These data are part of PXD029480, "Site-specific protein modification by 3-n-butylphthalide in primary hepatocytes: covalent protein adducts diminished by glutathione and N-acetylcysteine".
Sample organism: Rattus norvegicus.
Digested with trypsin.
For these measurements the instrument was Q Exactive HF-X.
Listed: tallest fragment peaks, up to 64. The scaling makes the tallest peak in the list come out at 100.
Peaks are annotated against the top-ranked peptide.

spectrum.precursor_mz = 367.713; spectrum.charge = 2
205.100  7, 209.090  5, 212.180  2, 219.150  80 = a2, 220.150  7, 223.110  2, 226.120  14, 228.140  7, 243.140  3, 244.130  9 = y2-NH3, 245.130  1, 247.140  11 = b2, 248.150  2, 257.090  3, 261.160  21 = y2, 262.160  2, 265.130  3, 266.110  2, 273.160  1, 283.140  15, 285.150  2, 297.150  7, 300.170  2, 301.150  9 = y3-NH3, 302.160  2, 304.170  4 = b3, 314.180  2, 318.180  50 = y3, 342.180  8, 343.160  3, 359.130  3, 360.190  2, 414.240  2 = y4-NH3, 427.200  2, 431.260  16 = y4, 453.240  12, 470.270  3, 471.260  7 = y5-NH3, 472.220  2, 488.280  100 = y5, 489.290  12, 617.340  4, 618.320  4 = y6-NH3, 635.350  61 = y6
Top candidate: VFGLGNK
Probability correct: 99%
Alternatives: none in contention
Modified residues: none
Theoretical neutral mass: 733.4123 Da
Explained intensity: 73%
Cleavages seen: 5 of 6
Source protein: NADPH--cytochrome P450 reductase (Por, P00388)
Residues: 170-176
Residues whose order the peaks leave open: N6-K7